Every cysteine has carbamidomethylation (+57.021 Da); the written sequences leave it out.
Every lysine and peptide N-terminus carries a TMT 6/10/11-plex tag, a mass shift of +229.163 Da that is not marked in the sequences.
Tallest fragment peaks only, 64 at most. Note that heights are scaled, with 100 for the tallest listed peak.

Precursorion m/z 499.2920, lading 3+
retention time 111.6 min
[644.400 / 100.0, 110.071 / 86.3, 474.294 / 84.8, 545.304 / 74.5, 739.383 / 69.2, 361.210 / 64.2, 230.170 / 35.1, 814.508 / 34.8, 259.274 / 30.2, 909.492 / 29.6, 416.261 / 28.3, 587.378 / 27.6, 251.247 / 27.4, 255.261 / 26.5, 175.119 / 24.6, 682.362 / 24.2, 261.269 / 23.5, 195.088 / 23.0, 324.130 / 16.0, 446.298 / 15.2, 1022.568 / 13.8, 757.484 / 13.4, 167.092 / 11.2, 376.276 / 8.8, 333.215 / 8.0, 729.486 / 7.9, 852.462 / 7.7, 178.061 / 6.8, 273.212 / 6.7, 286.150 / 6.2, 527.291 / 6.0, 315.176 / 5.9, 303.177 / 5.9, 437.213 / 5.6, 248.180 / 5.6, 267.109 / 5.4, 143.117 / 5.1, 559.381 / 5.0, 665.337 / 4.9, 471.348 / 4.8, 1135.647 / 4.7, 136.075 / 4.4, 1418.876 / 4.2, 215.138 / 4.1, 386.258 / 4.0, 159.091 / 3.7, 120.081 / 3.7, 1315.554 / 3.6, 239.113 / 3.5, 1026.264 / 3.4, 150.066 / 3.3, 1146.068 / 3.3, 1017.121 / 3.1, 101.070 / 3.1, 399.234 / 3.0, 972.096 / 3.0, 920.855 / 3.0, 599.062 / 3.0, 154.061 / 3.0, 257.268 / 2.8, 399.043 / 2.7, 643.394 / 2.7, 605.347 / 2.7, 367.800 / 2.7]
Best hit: MIIGIGHELQR
Conf.: 99%
Mods: only the fixed ones; Formula: C63[13C]4H115N18[15N]O17S; Monoisotopic mass: 1494.8544 Da; Bonds covered: 10 of 10; Precursor neutral mass: 1494.854 Da; Residues the ladder does not order: none
Peak annotations: Imm-Q (101.07) | Imm-H (110.07) | int. GH-CO (167.09) | y1 (175.12) | int. GH (195.09) | tag ion (230.17) | int. HE-CO (239.11) | int. HE (267.11) | y2-NH3 (286.15) | y2 (303.18) | int. GHE (324.13) | a1 (333.22) | b1 (361.21) | y3-NH3 (399.23) | y3 (416.26) | int. IGHE (437.21) | a2 (446.30) | b2 (474.29) | y4-H2O (527.29) | y4 (545.30) | a3 (559.38) | b3 (587.38) | b4 (644.40) | y5-NH3 (665.34) | y5 (682.36) | a5 (729.49) | y6 (739.38) | b5 (757.48) | b6 (814.51) | y7 (852.46) | y8 (909.49) | y9 (1022.57) | y10 (1135.65)

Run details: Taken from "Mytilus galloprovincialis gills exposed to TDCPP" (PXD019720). Taxonomy: Mytilus galloprovincialis. The sample: run type: fraction series; material: gills; mixed conditions: control, solvent control (acetone) and TDCPP 10 µg/L at 7 and 28 days; extract: high pH reversed-phase peptide fraction; fraction: fraction 7. Peptides were generated by digestion with trypsin. The instrument used was LTQ Orbitrap Elite.